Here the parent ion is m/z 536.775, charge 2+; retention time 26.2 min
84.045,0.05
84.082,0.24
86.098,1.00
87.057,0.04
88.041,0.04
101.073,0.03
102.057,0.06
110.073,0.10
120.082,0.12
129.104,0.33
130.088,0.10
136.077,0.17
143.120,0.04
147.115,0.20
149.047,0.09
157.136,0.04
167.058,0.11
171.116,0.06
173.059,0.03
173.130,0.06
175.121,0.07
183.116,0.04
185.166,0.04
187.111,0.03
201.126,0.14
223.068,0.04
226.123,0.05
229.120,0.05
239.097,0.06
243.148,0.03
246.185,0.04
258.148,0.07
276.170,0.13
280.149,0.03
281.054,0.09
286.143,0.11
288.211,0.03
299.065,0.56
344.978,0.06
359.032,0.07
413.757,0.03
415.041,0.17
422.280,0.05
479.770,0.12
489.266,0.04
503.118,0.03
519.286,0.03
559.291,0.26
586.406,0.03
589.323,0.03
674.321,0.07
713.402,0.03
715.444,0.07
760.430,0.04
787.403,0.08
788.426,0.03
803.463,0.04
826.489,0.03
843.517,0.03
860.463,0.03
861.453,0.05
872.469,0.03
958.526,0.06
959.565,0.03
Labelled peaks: 86.10: L/I immonium; 559.29: y5; 276.17: y2; 286.14: b3; 787.40: y7; 258.15: a3; 674.32: y6; 175.12: y1; 88.04: a1; 280.15: y5²⁺; 173.06: b2
Hits:
* DGIIDPADTR (confidence 0.99)
Modifications: none
Elemental formula: C44H73N13O18
Bond coverage: 6 of 9
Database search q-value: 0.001
Neutral mass: 1071.535 Da
Peptide ends: one end was not made by the enzyme

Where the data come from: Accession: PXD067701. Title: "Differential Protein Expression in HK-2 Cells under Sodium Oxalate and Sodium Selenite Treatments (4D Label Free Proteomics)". The sample is from Homo sapiens. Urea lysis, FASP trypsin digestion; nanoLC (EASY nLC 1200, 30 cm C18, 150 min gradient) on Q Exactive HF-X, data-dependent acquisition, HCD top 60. Conditions of this sample: strain: HK-2; material: cells; treatment: sodium oxalate. Enzyme used for proteolysis: trypsin. Fragmentation | HCD.